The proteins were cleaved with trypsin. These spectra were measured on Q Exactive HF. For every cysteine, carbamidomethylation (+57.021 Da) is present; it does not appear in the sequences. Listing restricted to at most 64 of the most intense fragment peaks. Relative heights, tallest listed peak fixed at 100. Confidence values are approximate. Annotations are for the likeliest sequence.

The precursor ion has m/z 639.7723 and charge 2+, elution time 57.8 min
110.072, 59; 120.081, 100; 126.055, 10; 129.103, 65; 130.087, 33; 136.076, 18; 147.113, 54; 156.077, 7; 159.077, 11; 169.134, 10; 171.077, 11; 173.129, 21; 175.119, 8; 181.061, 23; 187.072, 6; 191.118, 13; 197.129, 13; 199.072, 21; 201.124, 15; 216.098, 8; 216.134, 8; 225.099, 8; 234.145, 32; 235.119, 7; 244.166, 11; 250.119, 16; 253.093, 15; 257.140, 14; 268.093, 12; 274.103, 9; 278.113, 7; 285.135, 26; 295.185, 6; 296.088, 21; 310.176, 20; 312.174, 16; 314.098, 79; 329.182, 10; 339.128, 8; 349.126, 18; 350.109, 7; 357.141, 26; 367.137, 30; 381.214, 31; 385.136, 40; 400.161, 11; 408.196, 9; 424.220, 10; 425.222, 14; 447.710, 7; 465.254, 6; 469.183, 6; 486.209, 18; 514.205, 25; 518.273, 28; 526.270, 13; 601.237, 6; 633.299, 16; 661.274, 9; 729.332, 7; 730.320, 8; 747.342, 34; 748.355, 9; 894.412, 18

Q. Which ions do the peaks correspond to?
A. y(1) +K 147.113; y(2) +S 234.145; y(3) +F 381.214; y(4) +H 518.273; y(5) +D 633.299; y(6) +N 747.342; y(7) +F 894.412; y(7) 2+ 447.710; b(2) +[Gln->pyro-Glu]-QS 199.072; b(3) +D 314.098; b(4) +A 385.136; y(1)-H2O 129.103; y(1)-NH3 130.087; y(2)-H2O 216.134; y(6)-H2O 729.332; y(6)-NH3 730.320; b(2)-H2O 181.061; b(3)-H2O 296.088; b(9)-H2O 2+ 514.205; a(2) 171.077; a(4) 357.141; internal DA-CO 159.077; internal DA 187.072; internal DH-CO 225.099; internal DH 253.093; internal HF-CO 257.140; internal SDA 274.103; internal HF 285.135; internal NDH 367.137; internal DHF 400.161; Imm-H 110.072; Imm-F 120.081

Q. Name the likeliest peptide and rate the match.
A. [Gln->pyro-Glu]-QSDAFNDHFSK, 99%

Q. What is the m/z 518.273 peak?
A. The m/z 518.273 peak is y(4), meaning the last 4 residues (HFSK), charge 1+.

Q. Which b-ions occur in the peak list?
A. b2, b3 and b4.

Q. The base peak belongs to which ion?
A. The identity of the m/z 120.081 peak is Imm-F: the immonium ion of phenylalanine.